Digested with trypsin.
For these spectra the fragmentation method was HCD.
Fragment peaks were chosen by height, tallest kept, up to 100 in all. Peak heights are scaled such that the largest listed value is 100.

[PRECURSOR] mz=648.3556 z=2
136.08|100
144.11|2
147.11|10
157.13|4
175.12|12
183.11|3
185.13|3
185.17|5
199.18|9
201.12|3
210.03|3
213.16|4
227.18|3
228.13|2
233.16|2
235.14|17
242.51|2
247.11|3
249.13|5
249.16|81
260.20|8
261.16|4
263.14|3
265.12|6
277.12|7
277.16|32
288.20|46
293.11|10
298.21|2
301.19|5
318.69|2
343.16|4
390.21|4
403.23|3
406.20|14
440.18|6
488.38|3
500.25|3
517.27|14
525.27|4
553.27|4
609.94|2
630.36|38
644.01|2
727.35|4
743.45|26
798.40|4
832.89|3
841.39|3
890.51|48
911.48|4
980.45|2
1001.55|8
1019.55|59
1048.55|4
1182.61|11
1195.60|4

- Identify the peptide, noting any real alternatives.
  1. LYEFILNDIR (confidence 99%)

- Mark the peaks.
  y1 at 175.12; y2 at 288.20; y3 at 403.23; y4 at 517.27; y5 at 630.36; y6 at 743.45; y7 at 890.51; y8 at 1019.55; y9 at 1182.61; b2 at 277.16; b3 at 406.20; b4 at 553.27; y4-NH3 at 500.25; y8-H2O at 1001.55; a2 at 249.16; a4 at 525.27; int. IL-CO at 199.18; int. IL at 227.18; int. LN at 228.13; int. YE-CO at 265.12; int. EF at 277.12; int. YE at 293.11; int. LND at 343.16; int. EFI at 390.21; int. YEF at 440.18; imm Y at 136.08

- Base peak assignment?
  The ion imm Y gives the peak at m/z 136.08; it corresponds to the immonium ion of tyrosine.

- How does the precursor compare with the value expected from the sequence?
  Since the calculated m/z is 648.3533, the error works out to +3.5 ppm.